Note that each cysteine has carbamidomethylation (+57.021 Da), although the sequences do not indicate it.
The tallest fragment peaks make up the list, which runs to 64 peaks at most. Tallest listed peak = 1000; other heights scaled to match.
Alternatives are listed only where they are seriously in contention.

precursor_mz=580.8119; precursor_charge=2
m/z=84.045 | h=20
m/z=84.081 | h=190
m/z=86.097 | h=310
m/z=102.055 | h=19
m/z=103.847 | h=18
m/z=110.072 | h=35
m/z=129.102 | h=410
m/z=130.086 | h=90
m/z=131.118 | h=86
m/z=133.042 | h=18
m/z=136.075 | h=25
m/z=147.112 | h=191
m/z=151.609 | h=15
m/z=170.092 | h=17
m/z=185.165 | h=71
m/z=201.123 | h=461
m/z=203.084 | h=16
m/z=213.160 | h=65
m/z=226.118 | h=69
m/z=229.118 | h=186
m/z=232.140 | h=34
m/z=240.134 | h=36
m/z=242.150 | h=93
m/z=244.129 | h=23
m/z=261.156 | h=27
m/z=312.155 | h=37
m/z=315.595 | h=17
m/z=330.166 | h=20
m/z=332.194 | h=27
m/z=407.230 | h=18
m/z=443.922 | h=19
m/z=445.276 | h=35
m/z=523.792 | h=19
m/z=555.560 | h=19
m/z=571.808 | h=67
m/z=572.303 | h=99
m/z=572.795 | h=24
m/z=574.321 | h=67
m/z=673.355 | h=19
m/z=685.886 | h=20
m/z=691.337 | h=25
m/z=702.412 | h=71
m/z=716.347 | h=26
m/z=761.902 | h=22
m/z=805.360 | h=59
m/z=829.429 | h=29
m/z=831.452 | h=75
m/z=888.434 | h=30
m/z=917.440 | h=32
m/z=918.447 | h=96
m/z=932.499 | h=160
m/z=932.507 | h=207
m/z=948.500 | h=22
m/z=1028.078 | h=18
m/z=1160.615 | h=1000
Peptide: DLTEKELANK
Reliability: 0.99
Mods: none
Calculated mass: 1159.6085 Da
Intensity explained: 76%
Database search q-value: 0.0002
Species: Nematostella vectensis
Measured neutral mass: 1159.609 Da
Ions assigned:
m/z=84.045 | h=20 | id=Imm-E-H2O
m/z=84.081 | h=190 | id=Imm-K-NH3
m/z=86.097 | h=310 | id=Imm-L/I
m/z=102.055 | h=19 | id=Imm-E
m/z=103.847 | h=18 | id=none
m/z=110.072 | h=35 | id=none
m/z=129.102 | h=410 | id=y1-H2O
m/z=130.086 | h=90 | id=y1-NH3
m/z=131.118 | h=86 | id=none
m/z=133.042 | h=18 | id=none
m/z=136.075 | h=25 | id=none
m/z=147.112 | h=191 | id=y1
m/z=151.609 | h=15 | id=none
m/z=170.092 | h=17 | id=none
m/z=185.165 | h=71 | id=none
m/z=201.123 | h=461 | id=a2
m/z=203.084 | h=16 | id=none
m/z=213.160 | h=65 | id=none
m/z=226.118 | h=69 | id=none
m/z=229.118 | h=186 | id=b2
m/z=232.140 | h=34 | id=none
m/z=240.134 | h=36 | id=none
m/z=242.150 | h=93 | id=none
m/z=244.129 | h=23 | id=y2-NH3
m/z=261.156 | h=27 | id=y2
m/z=312.155 | h=37 | id=b3-H2O
m/z=315.595 | h=17 | id=none
m/z=330.166 | h=20 | id=b3
m/z=332.194 | h=27 | id=y3
m/z=407.230 | h=18 | id=y7-H2O++
m/z=443.922 | h=19 | id=none
m/z=445.276 | h=35 | id=y4
m/z=523.792 | h=19 | id=none
m/z=555.560 | h=19 | id=none
m/z=571.808 | h=67 | id=precursor-H2O++
m/z=572.303 | h=99 | id=precursor-NH3++
m/z=572.795 | h=24 | id=none
m/z=574.321 | h=67 | id=y5
m/z=673.355 | h=19 | id=none
m/z=685.886 | h=20 | id=none
m/z=691.337 | h=25 | id=none
m/z=702.412 | h=71 | id=y6
m/z=716.347 | h=26 | id=b6
m/z=761.902 | h=22 | id=none
m/z=805.360 | h=59 | id=none
m/z=829.429 | h=29 | id=b7
m/z=831.452 | h=75 | id=y7
m/z=888.434 | h=30 | id=none
m/z=917.440 | h=32 | id=none
m/z=918.447 | h=96 | id=none
m/z=932.499 | h=160 | id=none
m/z=932.507 | h=207 | id=y8
m/z=948.500 | h=22 | id=none
m/z=1028.078 | h=18 | id=none
m/z=1160.615 | h=1000 | id=precursor

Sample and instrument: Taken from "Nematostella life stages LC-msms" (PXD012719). Species of origin: Nematostella vectensis. The sample was digested using trypsin. Spectra from Q Exactive. Charge deconvolution was applied to those fragments whose charge was readable.